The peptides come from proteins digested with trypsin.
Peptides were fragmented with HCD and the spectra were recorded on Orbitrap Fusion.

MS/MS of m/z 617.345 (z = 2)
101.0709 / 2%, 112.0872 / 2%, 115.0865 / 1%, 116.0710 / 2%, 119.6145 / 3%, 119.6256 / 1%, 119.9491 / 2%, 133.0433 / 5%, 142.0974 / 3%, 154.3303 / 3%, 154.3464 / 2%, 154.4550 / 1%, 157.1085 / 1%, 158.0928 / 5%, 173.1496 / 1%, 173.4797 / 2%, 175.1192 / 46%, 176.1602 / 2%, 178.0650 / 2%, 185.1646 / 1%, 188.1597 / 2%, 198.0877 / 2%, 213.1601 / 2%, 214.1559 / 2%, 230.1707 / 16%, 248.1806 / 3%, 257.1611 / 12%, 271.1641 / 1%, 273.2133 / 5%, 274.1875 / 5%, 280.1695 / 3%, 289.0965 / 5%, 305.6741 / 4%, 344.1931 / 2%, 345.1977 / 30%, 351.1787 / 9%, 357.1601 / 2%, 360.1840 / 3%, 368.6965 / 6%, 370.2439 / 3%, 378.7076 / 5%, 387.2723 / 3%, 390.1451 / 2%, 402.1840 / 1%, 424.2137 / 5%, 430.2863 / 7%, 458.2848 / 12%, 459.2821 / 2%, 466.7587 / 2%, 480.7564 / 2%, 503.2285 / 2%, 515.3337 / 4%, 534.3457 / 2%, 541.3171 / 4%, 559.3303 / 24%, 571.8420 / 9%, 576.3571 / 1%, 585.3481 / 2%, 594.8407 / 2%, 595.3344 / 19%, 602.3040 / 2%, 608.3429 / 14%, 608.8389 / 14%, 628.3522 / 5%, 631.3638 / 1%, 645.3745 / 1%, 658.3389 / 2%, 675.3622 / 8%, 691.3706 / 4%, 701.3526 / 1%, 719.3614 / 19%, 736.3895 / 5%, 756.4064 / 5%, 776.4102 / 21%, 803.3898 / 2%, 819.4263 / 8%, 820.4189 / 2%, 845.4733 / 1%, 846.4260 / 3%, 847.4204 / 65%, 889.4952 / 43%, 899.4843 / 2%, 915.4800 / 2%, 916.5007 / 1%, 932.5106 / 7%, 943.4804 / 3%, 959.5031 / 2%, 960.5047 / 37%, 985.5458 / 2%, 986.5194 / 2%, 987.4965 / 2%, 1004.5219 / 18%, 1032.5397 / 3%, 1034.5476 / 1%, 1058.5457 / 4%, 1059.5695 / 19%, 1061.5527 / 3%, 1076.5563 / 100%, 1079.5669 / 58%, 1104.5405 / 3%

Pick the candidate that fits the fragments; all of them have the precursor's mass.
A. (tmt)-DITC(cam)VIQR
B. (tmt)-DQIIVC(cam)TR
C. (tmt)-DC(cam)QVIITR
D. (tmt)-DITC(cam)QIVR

D

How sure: almost certain, 99%
Fragment annotation: {"175.1192": "y1", "274.1875": "y2", "387.2723": "y3", "515.3337": "y4", "675.3622": "y5", "776.4102": "y6", "889.4952": "y7", "345.1977": "b1", "458.2848": "b2", "559.3303": "b3", "719.3614": "b4", "847.4204": "b5", "960.5047": "b6", "1059.5695": "b7", "157.1085": "y1-H2O", "158.0928": "y1-NH3", "257.1611": "y2-NH3", "370.2439": "y3-NH3", "658.3389": "y5-NH3", "541.3171": "b3-H2O", "701.3526": "b4-H2O", "943.4804": "b6-NH3", "430.2863": "a2", "691.3706": "a4", "819.4263": "a5", "932.5106": "a6", "608.3429": "p-H2O^2+", "608.8389": "p-NH3^2+", "185.1646": "int(IV-CO)", "213.1601": "int(IV)", "289.0965": "int(C(cam)Q)", "390.1451": "int(TC(cam)Q)", "402.1840": "int(C(cam)QI)", "503.2285": "int(ITC(cam)Q)", "101.0709": "imm(Q)", "112.0872": "imm(R-NH3)", "133.0433": "imm(C(cam))", "230.1707": "cleaved tag"}